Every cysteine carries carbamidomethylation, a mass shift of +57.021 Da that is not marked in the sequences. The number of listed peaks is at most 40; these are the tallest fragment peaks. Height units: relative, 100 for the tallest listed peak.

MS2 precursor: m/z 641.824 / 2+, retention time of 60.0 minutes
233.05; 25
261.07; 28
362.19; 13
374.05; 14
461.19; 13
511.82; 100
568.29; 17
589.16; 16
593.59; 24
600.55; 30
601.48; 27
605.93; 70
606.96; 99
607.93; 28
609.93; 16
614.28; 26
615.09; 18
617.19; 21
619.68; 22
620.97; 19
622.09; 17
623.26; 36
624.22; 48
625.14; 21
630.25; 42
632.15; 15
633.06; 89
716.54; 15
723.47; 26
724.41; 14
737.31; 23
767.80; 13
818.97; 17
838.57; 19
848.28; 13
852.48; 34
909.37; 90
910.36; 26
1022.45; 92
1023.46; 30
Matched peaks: 233.05 (a2), 261.07 (b2), 511.82 (y9++), 568.29 (y10++), 633.06 (prec-H2O++), 737.31 (y6), 852.48 (y7), 909.37 (y8), 910.36 (y8 isotope), 1022.45 (y9), 1023.46 (y9 isotope)
Matches:
- FLLGDVNDYAR [almost certain]
Elemental formula: C58H87N15O18
Share of listed intensity explained: 42%
Observed mass: 1281.633 Da

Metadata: enzyme=trypsin. The fragments were produced by CID. Low-resolution MS/MS; allow 0.5 m/z on fragment masses.